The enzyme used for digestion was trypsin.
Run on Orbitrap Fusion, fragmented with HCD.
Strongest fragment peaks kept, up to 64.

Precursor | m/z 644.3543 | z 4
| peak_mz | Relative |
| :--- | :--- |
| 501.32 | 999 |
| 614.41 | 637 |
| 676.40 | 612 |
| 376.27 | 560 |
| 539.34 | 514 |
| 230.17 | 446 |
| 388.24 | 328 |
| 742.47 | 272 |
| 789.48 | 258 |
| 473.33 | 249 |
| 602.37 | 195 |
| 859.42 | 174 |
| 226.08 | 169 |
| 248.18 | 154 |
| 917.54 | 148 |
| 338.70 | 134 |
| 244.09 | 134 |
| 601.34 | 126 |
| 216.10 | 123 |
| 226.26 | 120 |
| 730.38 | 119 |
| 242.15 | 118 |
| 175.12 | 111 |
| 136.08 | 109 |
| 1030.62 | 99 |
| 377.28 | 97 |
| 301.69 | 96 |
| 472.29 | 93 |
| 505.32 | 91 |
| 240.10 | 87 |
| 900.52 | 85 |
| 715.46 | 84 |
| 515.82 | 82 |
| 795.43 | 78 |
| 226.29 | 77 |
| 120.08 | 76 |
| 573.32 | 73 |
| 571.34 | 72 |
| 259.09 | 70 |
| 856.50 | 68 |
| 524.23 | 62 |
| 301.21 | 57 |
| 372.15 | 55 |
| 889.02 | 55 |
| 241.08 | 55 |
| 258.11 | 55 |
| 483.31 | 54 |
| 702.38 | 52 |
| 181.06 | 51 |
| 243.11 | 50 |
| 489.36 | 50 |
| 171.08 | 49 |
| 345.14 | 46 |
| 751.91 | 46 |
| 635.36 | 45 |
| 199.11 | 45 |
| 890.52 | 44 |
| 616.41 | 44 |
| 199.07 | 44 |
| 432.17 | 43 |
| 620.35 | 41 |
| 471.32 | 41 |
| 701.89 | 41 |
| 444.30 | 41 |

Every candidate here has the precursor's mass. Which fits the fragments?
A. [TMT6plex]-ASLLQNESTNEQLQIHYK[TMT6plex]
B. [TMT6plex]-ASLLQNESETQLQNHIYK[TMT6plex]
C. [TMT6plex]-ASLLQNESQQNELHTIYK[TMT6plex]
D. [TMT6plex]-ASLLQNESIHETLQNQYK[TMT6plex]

A
The b and y ions that match come to 16 for A, 11 for B, 11 for C and 10 for D.

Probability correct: 99%
Interpreted peaks:
immonium Y	136.08
int TN	216.10
int NE-H2O	226.08
cleaved tag	230.17
int EQ-H2O	240.10
int LQ	242.15
int QN	243.11
int NE	244.09
int EQ	258.11
b1	301.21
y3^2	338.70
int TNE	345.14
int QNE	372.15
y1	376.27
b2	388.24
a3	473.33
b3-H2O	483.31
b3	501.32
y6^2	515.82
y2	539.34
y7-NH3^2	571.34
b4	614.41
y8-H2O^2	635.36
y3	676.40
b5	742.47
y10^2	751.91
y4	789.48
y11^2	795.43
b6	856.50
y5-NH3	900.52
y5	917.54
y6	1030.62